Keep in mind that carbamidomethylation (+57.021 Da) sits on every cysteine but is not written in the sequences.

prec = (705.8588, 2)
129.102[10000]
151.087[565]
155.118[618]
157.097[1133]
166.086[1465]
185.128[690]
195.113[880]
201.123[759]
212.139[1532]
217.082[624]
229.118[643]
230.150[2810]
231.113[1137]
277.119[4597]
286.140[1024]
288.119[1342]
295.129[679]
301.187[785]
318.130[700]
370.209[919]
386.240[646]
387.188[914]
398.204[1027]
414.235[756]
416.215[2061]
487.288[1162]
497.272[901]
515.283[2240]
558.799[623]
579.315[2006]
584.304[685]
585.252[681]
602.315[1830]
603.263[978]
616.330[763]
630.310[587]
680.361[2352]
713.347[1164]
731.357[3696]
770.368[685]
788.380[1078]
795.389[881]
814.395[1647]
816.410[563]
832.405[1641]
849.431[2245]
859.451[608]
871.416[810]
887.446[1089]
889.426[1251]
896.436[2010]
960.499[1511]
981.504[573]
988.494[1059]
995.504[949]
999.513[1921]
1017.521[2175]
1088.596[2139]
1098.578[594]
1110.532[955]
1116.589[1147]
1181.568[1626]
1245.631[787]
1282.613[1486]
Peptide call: KTADVTDTKGVEF
Confidence: firm, 99%
Formula: C61H99N15O23
Mass error: -0.6 ppm
Intensity explained: 77%
Cleavages seen: 12 of 12
From protein: ATP-dependent RNA helicase cgh-1 (cgh-1, Q95YF3)
Stretches of unproven order: none
Identified fragments: 166.086 is y1, 295.129 is y2, 579.315 is y5, 680.361 is y6, 795.389 is y7, 896.436 is y8, 995.504 is y9, 1110.532 is y10, 1181.568 is y11, 1282.613 is y12, 230.150 is b2, 301.187 is b3, 416.215 is b4, 515.283 is b5, 616.330 is b6, 731.357 is b7, 832.405 is b8, 960.499 is b9, 1017.521 is b10, 1116.589 is b11, 558.799 is b11++, 1245.631 is b12, 277.119 is y2-H2O, 212.139 is b2-H2O, 497.272 is b5-H2O, 713.347 is b7-H2O, 814.395 is b8-H2O, 999.513 is b10-H2O, 1098.578 is b11-H2O, 487.288 is a5, 1088.596 is a11, 129.102 is internal GV-CO, 157.097 is internal GV, 201.123 is internal VT, 217.082 is internal TD, 229.118 is internal VE, 286.140 is internal ADV, 288.119 is internal TAD, 318.130 is internal TDT, 386.240 is internal TKGV, 387.188 is internal TADV, 414.235 is internal KGVE

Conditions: The analysed material came from Caenorhabditis elegans. Sample details: strain: syp-4::ha(ie29); gfp::cosa-1(meIs8); genotype: HA-tagged SYP-4, GFP-tagged COSA-1; material: meiotic nuclei from germline; time: young adult (48 hours after L1); medium: peptone-enriched nematode growth medium with E. coli OP50; treatment: bait: anti-HA antibody (SYP-4::HA); extract: anti-HA immunoprecipitation, in-gel digestion. Peptides were generated by digestion with chymotrypsin.